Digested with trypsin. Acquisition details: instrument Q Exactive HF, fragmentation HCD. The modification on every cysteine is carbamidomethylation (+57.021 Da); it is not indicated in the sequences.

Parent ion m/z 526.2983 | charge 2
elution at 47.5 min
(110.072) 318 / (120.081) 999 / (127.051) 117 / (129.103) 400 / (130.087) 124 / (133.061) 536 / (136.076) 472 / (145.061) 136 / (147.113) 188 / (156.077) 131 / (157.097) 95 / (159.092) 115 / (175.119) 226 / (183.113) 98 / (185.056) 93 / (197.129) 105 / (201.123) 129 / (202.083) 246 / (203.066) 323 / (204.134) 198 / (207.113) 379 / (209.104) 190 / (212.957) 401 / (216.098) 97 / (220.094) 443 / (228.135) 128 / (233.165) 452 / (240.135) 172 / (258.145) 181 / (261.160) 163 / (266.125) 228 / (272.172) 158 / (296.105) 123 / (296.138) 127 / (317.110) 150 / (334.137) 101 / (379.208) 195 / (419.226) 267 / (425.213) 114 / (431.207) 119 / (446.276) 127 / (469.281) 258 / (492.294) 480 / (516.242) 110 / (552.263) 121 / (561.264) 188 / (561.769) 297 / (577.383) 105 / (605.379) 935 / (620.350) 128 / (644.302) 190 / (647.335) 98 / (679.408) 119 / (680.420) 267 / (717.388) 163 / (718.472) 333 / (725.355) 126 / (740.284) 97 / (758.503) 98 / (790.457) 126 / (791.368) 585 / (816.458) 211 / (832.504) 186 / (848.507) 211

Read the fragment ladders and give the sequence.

Neutral precursor mass: 1050.582 Da, from m/z 526.2983 at charge 2+.

Take water plus a proton (19.018) as the start and read the y series from the C-terminus:
y1 133.061: +114.043 = N
y2 220.094: +87.033 = S
y3 334.137: +114.043 = N
Delta mass, final y ion to intact peptide (MH+): 717.45 = an unresolved gap

b ions in order from the N-terminus, measured from a proton (1.007):
b2 209.104: +208.097 = a mass that would fit A + H
b3 266.125: +57.021 = G
b4 379.208: +113.083 = L/I
b5 492.294: +113.086 = L/I
b6 605.379: +113.085 = L/I
b8 832.504: +227.125 = a mass that would fit A + R, or L/I + N, or Q + V
Delta (MH+ - H2O - last b): 201.07 = a mass that would fit N + S

From b 605.379, y 334.137 and the neutral mass: 113.08 = L/I

So far the sequence reads <gap 208.097>GLLLLNSN, with masses in place of the unread parts. Mass does not tell L from I, so L stands for either.

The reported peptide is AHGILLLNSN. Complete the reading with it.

208.097 = AH (calculated 208.096)
Its calculated mass is 1050.582 Da, and the precursor gives 1050.582.

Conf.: 99%
Marked peaks:
133.061: y(1) +N
220.094: y(2) +S
334.137: y(3) +N
209.104: b(2) +AH
266.125: b(3) +G
379.208: b(4) +I
492.294: b(5) +L
605.379: b(6) +L
832.504: b(8) +LN
202.083: y(2)-H2O
203.066: y(2)-NH3
317.110: y(3)-NH3
577.383: a(6)
110.072: immonium H